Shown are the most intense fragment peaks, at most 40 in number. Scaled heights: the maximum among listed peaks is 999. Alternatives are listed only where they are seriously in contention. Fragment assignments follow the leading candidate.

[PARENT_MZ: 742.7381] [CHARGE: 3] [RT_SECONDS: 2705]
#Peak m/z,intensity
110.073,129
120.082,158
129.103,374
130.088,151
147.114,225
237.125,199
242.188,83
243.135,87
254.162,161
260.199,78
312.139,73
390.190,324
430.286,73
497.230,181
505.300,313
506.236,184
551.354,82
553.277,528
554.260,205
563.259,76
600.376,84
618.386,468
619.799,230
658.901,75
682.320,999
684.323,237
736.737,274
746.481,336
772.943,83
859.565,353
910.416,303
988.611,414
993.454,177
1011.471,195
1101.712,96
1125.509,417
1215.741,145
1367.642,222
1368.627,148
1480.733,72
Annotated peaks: 147.11 y1, 260.20 y2, 505.30 y5, 618.39 y6, 746.48 y7, 859.57 y8, 430.29 y8²⁺, 988.61 y9, 1101.71 y10, 551.35 y10²⁺, 1215.74 y11, 658.90 y12²⁺, 772.94 y14²⁺, 254.16 b2, 553.28 b5, 682.32 b6, 390.19 b7²⁺, 910.42 b8, 1011.47 b9, 506.24 b9²⁺, 1125.51 b10, 563.26 b10²⁺, 619.80 b11²⁺, 1367.64 b12, 684.32 b12²⁺, 1480.73 b13, 129.10 y1-H2O, 130.09 y1-NH3, 242.19 y2-H2O, 600.38 y6-H2O, 993.45 b9-H2O, 497.23 b9-H2O²⁺, 554.26 b10-H2O²⁺, 736.74 precursor-H2O³⁺, 243.14 internal LE
Putative peptide: RPSPDEPMTNLELKISASLK - near certain, 99%
Modified residues: none; Chemical formula: C96H164N26O32S; Backbone bonds with an ion: 14 of 19; Species: Homo sapiens; Observed mass: 2225.192 Da

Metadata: The sample was taken from Homo sapiens. Enzyme used for proteolysis: trypsin. MS/MS fragmentation: HCD.